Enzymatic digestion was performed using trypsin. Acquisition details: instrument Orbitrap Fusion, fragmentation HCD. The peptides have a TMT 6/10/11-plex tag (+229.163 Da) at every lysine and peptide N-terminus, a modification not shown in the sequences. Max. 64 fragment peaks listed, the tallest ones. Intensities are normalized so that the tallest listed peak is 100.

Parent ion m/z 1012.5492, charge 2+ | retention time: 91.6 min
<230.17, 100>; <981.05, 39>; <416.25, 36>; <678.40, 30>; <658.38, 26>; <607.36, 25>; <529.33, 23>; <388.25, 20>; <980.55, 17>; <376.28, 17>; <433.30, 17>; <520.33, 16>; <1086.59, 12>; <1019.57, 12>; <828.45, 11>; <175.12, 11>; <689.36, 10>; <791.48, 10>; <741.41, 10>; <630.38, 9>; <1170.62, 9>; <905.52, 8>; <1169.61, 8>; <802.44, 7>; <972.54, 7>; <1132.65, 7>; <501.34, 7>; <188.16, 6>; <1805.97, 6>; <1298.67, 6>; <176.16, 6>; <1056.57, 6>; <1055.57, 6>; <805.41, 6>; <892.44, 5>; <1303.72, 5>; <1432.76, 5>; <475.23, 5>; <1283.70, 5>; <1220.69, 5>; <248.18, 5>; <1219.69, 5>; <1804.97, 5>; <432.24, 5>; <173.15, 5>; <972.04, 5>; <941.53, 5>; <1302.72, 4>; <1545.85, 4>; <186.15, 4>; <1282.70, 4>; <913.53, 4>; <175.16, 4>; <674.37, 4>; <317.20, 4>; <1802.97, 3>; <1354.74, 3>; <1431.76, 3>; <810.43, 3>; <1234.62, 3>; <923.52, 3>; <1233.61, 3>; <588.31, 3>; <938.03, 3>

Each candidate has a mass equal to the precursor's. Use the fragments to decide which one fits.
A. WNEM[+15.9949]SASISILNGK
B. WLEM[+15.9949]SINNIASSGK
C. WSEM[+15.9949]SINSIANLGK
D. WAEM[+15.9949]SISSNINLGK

B fits best.

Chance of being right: 0.99
Peak labels:
intact tag 230.17
y(1) 376.28
a(1) 388.25
b(1) 416.25
y(2) 433.30
a(2) 501.34
y(3) 520.33
b(2) 529.33
y(4) 607.36
a(3) 630.38
b(3) 658.38
y(5) 678.40
b(4)-CH4SO 741.41
y(6) 791.48
b(4) 805.41
b(5)-CH4SO 828.45
b(5) 892.44
y(7) 905.52
b(6)-CH4SO 941.53
prec-CH4SO(2+) 980.55
prec-CH4SO(2+)+i 981.05
y(8) 1019.57
b(7)-CH4SO 1055.57
b(7)-CH4SO+i 1056.57
y(9) 1132.65
b(8)-CH4SO 1169.61
b(8)-CH4SO+i 1170.62
y(10) 1219.69
y(10)+i 1220.69
b(8) 1233.61
b(8)+i 1234.62
b(9)-CH4SO 1282.70
b(9)-CH4SO+i 1283.70
y(11)-CH4SO 1302.72
y(11)-CH4SO+i 1303.72
y(12)-CH4SO 1431.76
y(12)-CH4SO+i 1432.76